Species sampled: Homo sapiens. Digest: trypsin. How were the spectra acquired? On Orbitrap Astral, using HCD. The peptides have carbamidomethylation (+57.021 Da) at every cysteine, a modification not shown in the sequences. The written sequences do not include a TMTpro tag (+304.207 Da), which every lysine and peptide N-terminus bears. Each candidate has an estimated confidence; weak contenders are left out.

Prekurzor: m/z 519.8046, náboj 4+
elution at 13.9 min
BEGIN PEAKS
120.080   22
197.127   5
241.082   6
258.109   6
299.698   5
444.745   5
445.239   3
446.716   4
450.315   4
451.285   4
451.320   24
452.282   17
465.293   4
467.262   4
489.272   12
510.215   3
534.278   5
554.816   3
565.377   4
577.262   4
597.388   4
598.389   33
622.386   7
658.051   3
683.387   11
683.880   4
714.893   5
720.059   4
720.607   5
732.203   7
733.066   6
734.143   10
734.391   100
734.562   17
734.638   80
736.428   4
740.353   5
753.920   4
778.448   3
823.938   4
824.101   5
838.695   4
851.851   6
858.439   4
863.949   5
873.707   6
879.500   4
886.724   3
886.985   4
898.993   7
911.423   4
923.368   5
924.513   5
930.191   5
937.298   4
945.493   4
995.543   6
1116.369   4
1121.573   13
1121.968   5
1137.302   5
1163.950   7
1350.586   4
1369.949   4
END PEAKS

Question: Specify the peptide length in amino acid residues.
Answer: 13 residues.

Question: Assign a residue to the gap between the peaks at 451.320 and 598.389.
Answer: Observed difference: 147.069. Matching residue: phenylalanine (F). Residue mass: 147.068.

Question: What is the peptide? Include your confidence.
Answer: FIGNSTAIQELFK
Match confidence: 99%

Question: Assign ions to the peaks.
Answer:
- 451.320: y1
- 598.389: y2
- 299.698: y2²⁺
- 452.282: b1
- 565.377: b2
- 622.386: b3
- 736.428: b4
- 924.513: b6
- 995.543: b7
- 120.080: imm F